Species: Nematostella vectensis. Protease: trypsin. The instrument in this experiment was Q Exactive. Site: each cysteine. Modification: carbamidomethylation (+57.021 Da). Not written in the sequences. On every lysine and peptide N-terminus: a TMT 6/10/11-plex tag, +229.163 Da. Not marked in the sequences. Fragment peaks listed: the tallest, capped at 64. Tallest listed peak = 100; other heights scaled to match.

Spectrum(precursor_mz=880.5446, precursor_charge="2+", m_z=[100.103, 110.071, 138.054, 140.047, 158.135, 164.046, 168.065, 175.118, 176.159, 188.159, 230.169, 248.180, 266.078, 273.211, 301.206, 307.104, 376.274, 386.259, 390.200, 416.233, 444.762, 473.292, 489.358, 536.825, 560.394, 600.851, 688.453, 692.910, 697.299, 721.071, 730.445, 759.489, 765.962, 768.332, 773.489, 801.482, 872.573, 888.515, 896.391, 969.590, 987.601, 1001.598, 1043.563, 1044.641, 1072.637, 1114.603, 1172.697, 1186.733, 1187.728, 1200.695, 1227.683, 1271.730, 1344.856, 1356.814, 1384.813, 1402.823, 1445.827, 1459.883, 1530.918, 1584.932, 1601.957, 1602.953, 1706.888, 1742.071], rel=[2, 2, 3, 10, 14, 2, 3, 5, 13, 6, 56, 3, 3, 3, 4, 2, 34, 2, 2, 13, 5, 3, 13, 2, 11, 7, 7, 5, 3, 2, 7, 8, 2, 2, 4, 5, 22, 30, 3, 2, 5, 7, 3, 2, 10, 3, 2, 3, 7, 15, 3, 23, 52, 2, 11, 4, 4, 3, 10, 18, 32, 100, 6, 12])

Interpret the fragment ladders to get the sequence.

Precursor m/z 880.5446, charge 2+, neutral mass 1759.075 Da.

From the C-terminus, the y series, with water plus one proton (19.018) as its origin:
y1 376.274: +357.256 = K(+229.16)
y2 489.358: +113.084 = L/I
y3 560.394: +71.036 = A
y4 688.453: +128.059 = Q
y5 759.489: +71.036 = A
y6 872.573: +113.084 = L/I
y7 987.601: +115.028 = D
y8 1344.856: +357.255 = K(+229.16)
y9 1459.883: +115.027 = D
Whole peptide (MH+) minus the last y ion: 300.20 = A with the terminal +229.16

Stepping through the b ions from the N-terminus, beginning from a proton (1.007):
b1 301.206: +300.199 = A with the terminal +229.16
b2 416.233: +115.027 = D
b3 773.489: +357.256 = K(+229.16)
b4 888.515: +115.026 = D
b5 1001.598: +113.083 = L/I
b6 1072.637: +71.039 = A
b7 1200.695: +128.058 = Q
b8 1271.730: +71.035 = A
b9 1384.813: +113.083 = L/I
Mass difference, last b ion to MH+ minus H2O: 357.26 = K(+229.16)

Matched to ADKDLAQALK, 1759.081 Da calc. Caveat: nothing in these steps tells L from I.

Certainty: 99%
Peak labels:
230.169	cleaved tag
1344.856	y8
376.274	y1
888.515	b4
1271.730	b8
872.573	y6
1200.695	b7
416.233	b2
489.358	y2
1384.813	b9
560.394	y3
1072.637	b6
759.489	y5
730.445	y9²⁺
1001.598	b5
600.851	b7²⁺
688.453	y4
692.910	b9²⁺
987.601	y7
773.489	b3
301.206	b1
1459.883	y9
273.211	a1
473.292	internal-DK
969.590	y7-H2O
1172.697	a7
1356.814	a9
536.825	b6²⁺
1044.641	a6